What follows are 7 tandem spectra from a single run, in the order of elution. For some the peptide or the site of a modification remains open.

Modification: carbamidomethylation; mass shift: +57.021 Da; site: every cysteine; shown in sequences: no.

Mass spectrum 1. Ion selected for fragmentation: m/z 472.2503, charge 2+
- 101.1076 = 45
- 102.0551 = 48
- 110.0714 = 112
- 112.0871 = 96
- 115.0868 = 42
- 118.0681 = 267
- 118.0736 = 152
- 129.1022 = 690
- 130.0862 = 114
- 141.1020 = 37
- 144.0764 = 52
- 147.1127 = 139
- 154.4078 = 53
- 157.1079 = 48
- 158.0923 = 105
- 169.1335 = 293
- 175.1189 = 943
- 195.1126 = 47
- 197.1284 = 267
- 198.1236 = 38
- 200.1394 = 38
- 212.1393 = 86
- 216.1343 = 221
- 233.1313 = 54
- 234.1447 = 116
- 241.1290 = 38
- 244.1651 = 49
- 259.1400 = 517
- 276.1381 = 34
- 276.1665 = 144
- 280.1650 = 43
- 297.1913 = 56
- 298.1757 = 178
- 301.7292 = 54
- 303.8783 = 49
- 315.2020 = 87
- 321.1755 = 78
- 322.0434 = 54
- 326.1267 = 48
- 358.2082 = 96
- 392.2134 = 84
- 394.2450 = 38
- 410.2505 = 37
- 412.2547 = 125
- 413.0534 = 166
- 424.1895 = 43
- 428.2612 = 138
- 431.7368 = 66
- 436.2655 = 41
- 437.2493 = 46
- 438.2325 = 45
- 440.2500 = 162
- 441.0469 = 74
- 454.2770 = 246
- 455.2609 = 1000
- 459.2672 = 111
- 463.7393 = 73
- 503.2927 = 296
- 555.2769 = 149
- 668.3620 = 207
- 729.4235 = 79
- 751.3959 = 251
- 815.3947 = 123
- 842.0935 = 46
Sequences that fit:
* KM[+15.9949]IYASSK	fairly high, 90%
Explained peaks: y1-18 at 129.1022, y7-64 at 751.3959, y2-18 at 216.1343, y6 at 668.3620, precursor-64^2+ at 440.2500, y5 at 555.2769, y1 at 147.1127, y7 at 815.3947, y2 at 234.1447, y1-17 at 130.0862, b2-64 at 212.1393, y4 at 392.2134, y3 at 321.1755, precursor-17^2+ at 463.7393, a1 at 101.1076, b2 at 276.1381

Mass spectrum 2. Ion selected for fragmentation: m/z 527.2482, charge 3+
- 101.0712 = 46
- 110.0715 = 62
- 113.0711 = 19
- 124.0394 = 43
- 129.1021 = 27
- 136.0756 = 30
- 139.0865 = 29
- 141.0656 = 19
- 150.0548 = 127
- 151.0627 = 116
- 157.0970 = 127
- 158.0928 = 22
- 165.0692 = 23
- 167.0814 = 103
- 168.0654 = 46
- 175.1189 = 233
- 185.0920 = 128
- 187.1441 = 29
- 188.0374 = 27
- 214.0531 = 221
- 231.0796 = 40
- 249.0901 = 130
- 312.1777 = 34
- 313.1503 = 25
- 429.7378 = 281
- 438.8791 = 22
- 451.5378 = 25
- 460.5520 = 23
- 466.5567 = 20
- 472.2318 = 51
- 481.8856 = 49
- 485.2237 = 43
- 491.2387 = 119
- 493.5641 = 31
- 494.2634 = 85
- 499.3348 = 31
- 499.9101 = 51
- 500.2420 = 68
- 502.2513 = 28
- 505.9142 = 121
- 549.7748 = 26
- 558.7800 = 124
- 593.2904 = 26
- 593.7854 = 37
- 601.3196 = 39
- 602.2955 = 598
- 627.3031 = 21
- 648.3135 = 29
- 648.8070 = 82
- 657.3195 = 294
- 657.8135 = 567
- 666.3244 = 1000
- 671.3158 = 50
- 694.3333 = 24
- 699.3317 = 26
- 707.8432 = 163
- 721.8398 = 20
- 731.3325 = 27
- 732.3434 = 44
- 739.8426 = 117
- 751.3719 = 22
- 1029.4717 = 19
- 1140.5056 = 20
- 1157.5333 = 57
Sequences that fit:
* TM[+15.9949]QSEETRVW[+3.9949]HR	fairly high, 90%
Explained peaks: y10^2+ at 666.3244, y9^2+ at 602.2955, y10-17^2+ at 657.8135, y10-18^2+ at 657.3195, y6^2+ at 429.7378, y1 at 175.1189, y11-64^2+ at 707.8432, b2 at 249.0901, b2-64 at 185.0920, y8^2+ at 558.7800, precursor-64^3+ at 505.9142, y11^2+ at 739.8426, y7^2+ at 494.2634, imm(H) at 110.0715, imm(Q) at 101.0712, y3-17 at 485.2237, b2-18 at 231.0796, y4 at 601.3196, y9-17^2+ at 593.7854, y2 at 312.1777, y11^3+ at 493.5641, y3 at 502.2513, y11-17^2+ at 731.3325, y9-18^2+ at 593.2904, y8-18^2+ at 549.7748, b3-64 at 313.1503, y1-17 at 158.0928

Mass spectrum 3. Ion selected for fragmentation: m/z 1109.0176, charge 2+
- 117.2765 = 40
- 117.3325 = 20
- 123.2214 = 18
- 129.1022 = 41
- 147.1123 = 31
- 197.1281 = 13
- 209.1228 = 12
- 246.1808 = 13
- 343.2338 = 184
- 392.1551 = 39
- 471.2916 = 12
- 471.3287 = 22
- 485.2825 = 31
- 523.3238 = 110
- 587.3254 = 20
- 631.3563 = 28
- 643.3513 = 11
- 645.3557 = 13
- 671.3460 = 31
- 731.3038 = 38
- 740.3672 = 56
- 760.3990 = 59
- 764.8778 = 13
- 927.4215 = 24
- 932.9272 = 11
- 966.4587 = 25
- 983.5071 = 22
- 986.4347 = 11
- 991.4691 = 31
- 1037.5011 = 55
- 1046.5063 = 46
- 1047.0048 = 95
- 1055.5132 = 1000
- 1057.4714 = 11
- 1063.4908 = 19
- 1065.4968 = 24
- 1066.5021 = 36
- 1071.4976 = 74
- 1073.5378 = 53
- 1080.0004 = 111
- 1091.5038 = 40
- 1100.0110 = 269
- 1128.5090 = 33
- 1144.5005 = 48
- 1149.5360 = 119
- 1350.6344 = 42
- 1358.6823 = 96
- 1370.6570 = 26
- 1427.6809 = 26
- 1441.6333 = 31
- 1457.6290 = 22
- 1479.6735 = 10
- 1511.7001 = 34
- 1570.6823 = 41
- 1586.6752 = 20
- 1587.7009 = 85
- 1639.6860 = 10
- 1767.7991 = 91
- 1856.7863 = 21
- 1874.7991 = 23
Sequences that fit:
* NLREGTCPEAP[+15.9949]TDECKPVK	low, 40%
* NLREGTCP[+15.9949]EAPTDECKPVK	very low, 20%
* something unlisted	low, 40%
Explained peaks, assuming the first: precursor-18^2+ at 1100.0110, y3 at 343.2338, y6 at 760.3990, y1-18 at 129.1022, b10 at 1128.5090, b6 at 671.3460, y1 at 147.1123, y5 at 631.3563, b16 at 1874.7991, y4 at 471.3287, b13 at 1457.6290, b16-18 at 1856.7863, b14 at 1586.6752, y2 at 246.1808, b9 at 1057.4714, b17^2+ at 986.4347, a6 at 643.3513

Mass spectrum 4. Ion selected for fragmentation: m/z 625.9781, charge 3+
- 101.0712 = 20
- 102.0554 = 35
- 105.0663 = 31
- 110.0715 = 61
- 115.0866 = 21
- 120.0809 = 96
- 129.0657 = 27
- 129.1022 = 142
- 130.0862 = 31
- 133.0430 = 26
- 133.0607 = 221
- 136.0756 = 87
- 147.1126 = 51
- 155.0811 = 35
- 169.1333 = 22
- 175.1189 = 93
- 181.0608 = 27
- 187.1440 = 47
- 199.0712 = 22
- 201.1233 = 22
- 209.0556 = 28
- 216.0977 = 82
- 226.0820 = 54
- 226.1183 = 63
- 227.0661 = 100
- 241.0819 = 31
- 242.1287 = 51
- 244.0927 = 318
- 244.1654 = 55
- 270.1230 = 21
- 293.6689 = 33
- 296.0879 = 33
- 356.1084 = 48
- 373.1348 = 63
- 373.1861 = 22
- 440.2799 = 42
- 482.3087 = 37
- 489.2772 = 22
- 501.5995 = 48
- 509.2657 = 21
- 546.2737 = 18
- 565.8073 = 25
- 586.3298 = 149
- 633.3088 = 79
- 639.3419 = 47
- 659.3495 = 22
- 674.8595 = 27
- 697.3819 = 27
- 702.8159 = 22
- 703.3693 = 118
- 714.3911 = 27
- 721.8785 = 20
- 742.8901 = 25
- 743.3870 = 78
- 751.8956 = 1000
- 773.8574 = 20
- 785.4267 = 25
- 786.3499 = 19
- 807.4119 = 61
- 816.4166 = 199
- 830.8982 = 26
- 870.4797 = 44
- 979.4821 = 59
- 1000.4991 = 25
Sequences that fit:
* DQEPGAFIIRDSHSFR as its M+1 isotope	high, 99%
Explained peaks: y13^2+ at 751.8956, b2 at 244.0927, y14^2+ at 816.4166, y12^2+ at 703.3693, b2-17 at 227.0661, imm(F) at 120.0809, y1 at 175.1189, a2 at 216.0977, y5 at 633.3088, y13-17^2+ at 743.3870, b3 at 373.1348, int(PGA) at 226.1183, imm(H) at 110.0715, y14-18^2+ at 807.4119, b2-18 at 226.0820, y13^3+ at 501.5995, b3-17 at 356.1084, y10^2+ at 639.3419, int(PG) at 155.0811, imm(E) at 102.0554, y11^2+ at 674.8595, int(GA) at 129.0657, y13-18^2+ at 742.8901, y9^2+ at 565.8073, y8-17 at 1000.4991, int(PGAF) at 373.1861, y8^2+ at 509.2657, imm(Q) at 101.0712, y4 at 546.2737

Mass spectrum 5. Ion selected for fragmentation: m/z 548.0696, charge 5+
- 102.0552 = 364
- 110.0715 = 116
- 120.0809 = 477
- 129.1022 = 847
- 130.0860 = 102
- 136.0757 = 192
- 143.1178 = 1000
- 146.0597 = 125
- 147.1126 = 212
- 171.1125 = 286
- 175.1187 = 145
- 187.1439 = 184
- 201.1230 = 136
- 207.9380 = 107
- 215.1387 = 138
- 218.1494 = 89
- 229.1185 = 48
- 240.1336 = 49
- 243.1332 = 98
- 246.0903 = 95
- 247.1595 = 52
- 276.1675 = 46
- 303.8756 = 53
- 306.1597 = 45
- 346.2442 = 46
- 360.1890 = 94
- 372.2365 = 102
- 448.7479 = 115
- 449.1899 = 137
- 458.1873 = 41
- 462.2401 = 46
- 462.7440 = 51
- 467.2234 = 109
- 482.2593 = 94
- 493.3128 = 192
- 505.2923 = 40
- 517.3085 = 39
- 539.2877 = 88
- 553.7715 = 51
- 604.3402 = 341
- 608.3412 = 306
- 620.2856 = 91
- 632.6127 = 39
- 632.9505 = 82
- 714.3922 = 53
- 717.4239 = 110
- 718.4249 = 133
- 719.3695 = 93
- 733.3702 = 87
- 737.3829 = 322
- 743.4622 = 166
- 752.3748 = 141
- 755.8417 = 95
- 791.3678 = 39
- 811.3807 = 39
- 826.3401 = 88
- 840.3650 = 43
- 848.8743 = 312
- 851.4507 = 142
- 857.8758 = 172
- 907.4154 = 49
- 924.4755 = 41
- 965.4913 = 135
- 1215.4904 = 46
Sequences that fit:
* TVLSANADHMAQIEGLM[+15.9949]DDVDFKAK as its M+1 isotope	medium, 80%
* TVLSANADHM[+15.9949]AQIEGLMDDVDFKAK as its M+1 isotope	very low, 5%
Explained peaks, assuming the first: y1-18 at 129.1022, imm(F) at 120.0809, imm(E) at 102.0552, y5 at 608.3412, y1 at 147.1126, y4 at 493.3128, b2 at 201.1230, imm(H) at 110.0715, y1-17 at 130.0860, b12^2+ at 620.2856, y2 at 218.1494, y4^2+ at 247.1595, y3 at 346.2442

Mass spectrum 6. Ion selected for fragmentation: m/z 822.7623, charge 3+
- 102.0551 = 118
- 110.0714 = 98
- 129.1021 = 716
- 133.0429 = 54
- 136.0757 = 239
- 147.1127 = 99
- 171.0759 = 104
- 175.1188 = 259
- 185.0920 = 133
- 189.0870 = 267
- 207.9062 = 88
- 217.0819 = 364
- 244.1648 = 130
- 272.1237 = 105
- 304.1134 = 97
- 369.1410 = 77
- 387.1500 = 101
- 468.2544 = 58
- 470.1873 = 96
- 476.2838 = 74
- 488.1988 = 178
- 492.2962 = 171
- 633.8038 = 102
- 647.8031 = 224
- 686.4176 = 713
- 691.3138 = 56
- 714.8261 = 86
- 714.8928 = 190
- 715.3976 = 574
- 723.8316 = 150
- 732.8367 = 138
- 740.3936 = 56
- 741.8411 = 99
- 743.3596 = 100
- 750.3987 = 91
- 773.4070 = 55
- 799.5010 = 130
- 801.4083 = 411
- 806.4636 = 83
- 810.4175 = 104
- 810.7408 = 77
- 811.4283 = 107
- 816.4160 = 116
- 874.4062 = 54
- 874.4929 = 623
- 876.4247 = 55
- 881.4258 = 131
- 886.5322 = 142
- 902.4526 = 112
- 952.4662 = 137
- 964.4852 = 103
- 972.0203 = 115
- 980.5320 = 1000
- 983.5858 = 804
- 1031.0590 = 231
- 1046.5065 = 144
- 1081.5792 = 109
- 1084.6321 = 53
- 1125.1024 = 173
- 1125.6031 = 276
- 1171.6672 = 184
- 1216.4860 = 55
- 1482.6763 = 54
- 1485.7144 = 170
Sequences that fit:
* SESTTPN[+0.9840]HRSPVSTPSLPISLTR as its M+1 isotope	fairly high, 90%
Explained peaks: y18^2+ at 980.5320, y9 at 983.5858, y6 at 686.4176, y16^2+ at 874.4929, b2 at 217.0819, y21^2+ isotope at 1125.6031, a2 at 189.0870, y1 at 175.1188, y19^2+ at 1031.0590, b12^2+ at 647.8031, y11 at 1171.6672, b5-18 at 488.1988, y21^2+ at 1125.1024, y9^2+ at 492.2962, y8 at 886.5322, b14-18^2+ at 732.8367, int(SP) at 185.0920, b17-18^2+ at 881.4258, y7 at 799.5010, imm(E) at 102.0551, precursor-18^3+ at 816.4160, y18-17^2+ at 972.0203, y20^2+ at 1081.5792, b4-18 at 387.1500, b14^2+ at 741.8411, imm(H) at 110.0714, b3 at 304.1134, y21^3+ at 750.3987, y4 at 476.2838, b13^2+ at 691.3138, b14 at 1482.6763, y10 at 1084.6321

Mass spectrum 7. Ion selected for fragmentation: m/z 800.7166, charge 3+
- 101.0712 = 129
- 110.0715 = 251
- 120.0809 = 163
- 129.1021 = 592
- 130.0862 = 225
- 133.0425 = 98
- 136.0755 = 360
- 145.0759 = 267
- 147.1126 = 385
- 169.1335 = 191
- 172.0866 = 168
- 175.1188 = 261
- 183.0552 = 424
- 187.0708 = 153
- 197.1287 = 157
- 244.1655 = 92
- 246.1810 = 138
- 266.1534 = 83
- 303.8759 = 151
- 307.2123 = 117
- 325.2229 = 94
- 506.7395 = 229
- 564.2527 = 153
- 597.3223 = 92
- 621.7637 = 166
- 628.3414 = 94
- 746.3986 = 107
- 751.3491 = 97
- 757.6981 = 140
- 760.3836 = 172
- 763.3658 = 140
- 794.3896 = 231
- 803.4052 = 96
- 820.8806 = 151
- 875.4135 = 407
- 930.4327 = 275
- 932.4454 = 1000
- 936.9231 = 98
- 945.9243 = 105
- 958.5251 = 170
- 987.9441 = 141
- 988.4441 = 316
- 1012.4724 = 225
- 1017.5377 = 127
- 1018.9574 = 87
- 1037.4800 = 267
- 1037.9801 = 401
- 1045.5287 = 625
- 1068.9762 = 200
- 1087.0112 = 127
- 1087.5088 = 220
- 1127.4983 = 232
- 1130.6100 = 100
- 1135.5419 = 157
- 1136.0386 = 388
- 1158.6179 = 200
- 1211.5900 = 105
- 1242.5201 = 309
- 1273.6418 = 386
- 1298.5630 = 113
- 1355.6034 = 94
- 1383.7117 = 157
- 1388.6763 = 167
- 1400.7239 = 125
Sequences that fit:
* GEVVRDFEIIDN[+0.9840]HDYSYTVK	high, 99%
Explained peaks: b8 at 932.4454, b9 at 1045.5287, y1-18 at 129.1021, y7 at 875.4135, b11 at 1273.6418, y1 at 147.1126, imm(Y) at 136.0755, y10 at 1242.5201, imm(H) at 110.0715, y9 at 1127.4983, y8^2+ at 506.7395, y1-17 at 130.0862, y8 at 1012.4724, b10 at 1158.6179, b18-18^2+ at 1068.9762, y6 at 760.3836, b12 at 1388.6763, y10^2+ at 621.7637, imm(F) at 120.0809, y9^2+ at 564.2527, b2 at 187.0708, b14^2+ at 820.8806, b13^2+ at 763.3658, y2 at 246.1810, a9 at 1017.5377, b16^2+ at 945.9243, b16-18^2+ at 936.9231, b7 at 803.4052, y11 at 1355.6034, y5 at 597.3223

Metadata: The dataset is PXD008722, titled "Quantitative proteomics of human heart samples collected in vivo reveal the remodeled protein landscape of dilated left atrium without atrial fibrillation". The origin of the sample is Homo sapiens. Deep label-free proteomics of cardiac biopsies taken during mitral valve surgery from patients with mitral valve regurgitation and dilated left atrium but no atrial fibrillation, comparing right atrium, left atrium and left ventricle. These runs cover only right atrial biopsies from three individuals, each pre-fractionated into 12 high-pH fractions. Sample details: material: right atrium biopsy; clinical group: mitral valve regurgitation; fraction: 1. enzyme=trypsin. Spectra were acquired by HCD fragmentation; the instrument was Q Exactive.